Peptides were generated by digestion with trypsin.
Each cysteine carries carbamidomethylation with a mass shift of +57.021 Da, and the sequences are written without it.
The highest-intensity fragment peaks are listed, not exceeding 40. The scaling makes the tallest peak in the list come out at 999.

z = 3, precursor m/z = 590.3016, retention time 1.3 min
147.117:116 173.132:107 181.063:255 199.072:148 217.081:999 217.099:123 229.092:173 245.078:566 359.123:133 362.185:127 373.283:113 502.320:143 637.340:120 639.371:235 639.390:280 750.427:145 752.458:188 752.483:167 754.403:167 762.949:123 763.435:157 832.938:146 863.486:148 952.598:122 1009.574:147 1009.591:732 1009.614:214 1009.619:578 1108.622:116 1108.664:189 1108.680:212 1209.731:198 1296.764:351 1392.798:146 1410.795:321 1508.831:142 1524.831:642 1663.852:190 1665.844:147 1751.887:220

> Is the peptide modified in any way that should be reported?
None to report.

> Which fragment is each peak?
* 373.28 = y3
* 502.32 = y4
* 639.39 = y5
* 752.46 = y6
* 952.60 = y8
* 1009.61 = y9
* 1108.68 = y10
* 1209.73 = y11
* 1296.76 = y12
* 1410.80 = y13
* 1524.83 = y14
* 245.08 = b2
* 359.12 = b3
* 1392.80 = y13-H2O
* 754.40 = y14-NH3++
* 217.08 = a2

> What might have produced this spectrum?
DENNSTVGSLLHELLK
Est. probability: 99%